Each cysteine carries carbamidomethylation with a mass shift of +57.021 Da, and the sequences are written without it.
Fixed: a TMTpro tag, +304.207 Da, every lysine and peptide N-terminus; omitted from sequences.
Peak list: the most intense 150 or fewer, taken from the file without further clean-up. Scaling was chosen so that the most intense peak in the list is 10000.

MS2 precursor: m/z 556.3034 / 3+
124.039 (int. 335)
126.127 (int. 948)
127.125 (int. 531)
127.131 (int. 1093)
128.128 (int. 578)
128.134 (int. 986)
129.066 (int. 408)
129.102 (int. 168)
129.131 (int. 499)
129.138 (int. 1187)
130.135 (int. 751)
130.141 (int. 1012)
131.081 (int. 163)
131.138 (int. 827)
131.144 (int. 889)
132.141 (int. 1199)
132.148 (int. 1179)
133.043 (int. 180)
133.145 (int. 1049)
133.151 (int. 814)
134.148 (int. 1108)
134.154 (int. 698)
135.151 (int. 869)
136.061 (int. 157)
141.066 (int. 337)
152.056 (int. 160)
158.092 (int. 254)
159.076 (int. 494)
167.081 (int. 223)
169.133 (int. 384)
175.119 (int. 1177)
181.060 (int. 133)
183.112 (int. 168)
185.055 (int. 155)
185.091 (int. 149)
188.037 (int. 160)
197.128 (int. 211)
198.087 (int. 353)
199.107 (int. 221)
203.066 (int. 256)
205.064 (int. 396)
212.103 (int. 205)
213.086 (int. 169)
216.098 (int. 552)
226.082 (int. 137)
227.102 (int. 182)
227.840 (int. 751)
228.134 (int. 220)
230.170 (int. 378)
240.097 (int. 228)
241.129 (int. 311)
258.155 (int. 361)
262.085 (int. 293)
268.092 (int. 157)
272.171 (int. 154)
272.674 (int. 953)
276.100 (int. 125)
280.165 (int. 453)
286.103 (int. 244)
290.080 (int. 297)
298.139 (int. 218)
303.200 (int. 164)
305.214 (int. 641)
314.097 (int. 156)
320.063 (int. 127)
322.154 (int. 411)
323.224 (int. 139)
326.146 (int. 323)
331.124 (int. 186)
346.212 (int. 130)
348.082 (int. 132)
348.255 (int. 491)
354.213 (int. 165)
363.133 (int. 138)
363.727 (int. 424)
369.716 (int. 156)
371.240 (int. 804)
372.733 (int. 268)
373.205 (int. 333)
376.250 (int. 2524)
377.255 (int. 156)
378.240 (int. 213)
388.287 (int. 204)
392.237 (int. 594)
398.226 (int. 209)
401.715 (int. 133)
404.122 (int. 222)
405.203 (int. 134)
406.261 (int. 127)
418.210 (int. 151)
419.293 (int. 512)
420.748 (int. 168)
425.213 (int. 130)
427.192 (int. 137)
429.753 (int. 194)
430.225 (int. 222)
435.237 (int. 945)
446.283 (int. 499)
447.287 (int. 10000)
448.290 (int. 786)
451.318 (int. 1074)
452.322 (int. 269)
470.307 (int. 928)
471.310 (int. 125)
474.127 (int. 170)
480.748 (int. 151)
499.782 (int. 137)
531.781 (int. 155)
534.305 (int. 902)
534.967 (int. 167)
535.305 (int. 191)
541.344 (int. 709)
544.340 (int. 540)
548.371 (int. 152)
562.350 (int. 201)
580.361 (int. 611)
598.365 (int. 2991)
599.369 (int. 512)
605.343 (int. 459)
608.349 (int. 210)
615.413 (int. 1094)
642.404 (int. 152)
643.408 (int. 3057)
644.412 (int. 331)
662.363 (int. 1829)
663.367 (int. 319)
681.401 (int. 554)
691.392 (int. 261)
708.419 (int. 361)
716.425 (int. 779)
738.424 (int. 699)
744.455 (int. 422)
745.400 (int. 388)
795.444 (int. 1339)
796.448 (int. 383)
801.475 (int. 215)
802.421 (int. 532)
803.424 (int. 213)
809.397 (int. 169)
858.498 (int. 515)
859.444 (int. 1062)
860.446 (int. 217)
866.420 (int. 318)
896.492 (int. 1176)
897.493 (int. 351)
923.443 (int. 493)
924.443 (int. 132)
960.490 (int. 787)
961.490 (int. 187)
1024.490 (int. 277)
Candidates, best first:
* AAPVTGGM(ox)GAVLM(ox)R (prob. 99%)
Formula: C64[13C]7H124N18[15N]2O21S2
Cleavages seen: 13 of 13
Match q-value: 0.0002
Protein match: Protein SON (SON, P18583)
Location: 2301-2314
Measured neutral mass: 1665.888 Da
Order taken from the database: none
Fragment ions:
175.119: y1+ +R
322.154: y2+ +M(ox)
435.237: y3+ +L
534.305: y4+ +V
605.343: y5+ +A
662.363: y6+ +G
809.397: y7+ +M(ox)
405.203: y7++
866.420: y8+ +G
923.443: y9+ +G
1024.490: y10+ +T
376.250: b1+ +A
447.287: b2+ +A
544.340: b3+ +P
643.408: b4+ +V
744.455: b5+ +T
801.475: b6+ +G
858.498: b7+ +G
158.092: y1-NH3+
258.155: y2-CH4SO+
371.240: y3-CH4SO+
418.210: y3-NH3+
470.307: y4-CH4SO+
541.344: y5-CH4SO+
598.365: y6-CH4SO+
745.400: y7-CH4SO+
373.205: y7-CH4SO++
802.421: y8-CH4SO+
859.444: y9-CH4SO+
960.490: y10-CH4SO+
348.255: a1+
419.293: a2+
615.413: a4+
534.967: parent-CH4SO+++
129.066: int. GA
131.081: int. TG-CO
141.066: int. TG-H2O
159.076: int. TG
169.133: int. PV-CO
197.128: int. PV
198.087: int. TGG-H2O
205.064: int. GM(ox)
216.098: int. TGG
228.134: int. GAV
262.085: int. GGM(ox)
276.100: int. M(ox)GA
363.133: int. TGGM(ox)
305.214: tag ion
126.127: tag reporter
127.125: tag reporter
127.131: tag reporter
128.128: tag reporter
128.134: tag reporter
129.131: tag reporter
129.138: tag reporter
130.135: tag reporter
130.141: tag reporter
131.138: tag reporter
131.144: tag reporter
132.141: tag reporter
132.148: tag reporter
133.145: tag reporter
133.151: tag reporter
134.148: tag reporter
134.154: tag reporter
135.151: tag reporter
377.255: b1+ isotope
448.290: b2+ isotope
471.310: y4-CH4SO+ isotope
535.305: parent-CH4SO+++ isotope
599.369: y6-CH4SO+ isotope
644.412: b4+ isotope
663.367: y6+ isotope
803.424: y8-CH4SO+ isotope
860.446: y9-CH4SO+ isotope
924.443: y9+ isotope
961.490: y10-CH4SO+ isotope

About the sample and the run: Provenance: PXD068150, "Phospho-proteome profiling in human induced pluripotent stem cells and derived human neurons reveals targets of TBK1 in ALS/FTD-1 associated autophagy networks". Origin (species): Homo sapiens. Sample details: method: TMTpro 18-plex, Orbitrap HCD MS2. Digested with trypsin. Note that fragmentation was by HCD.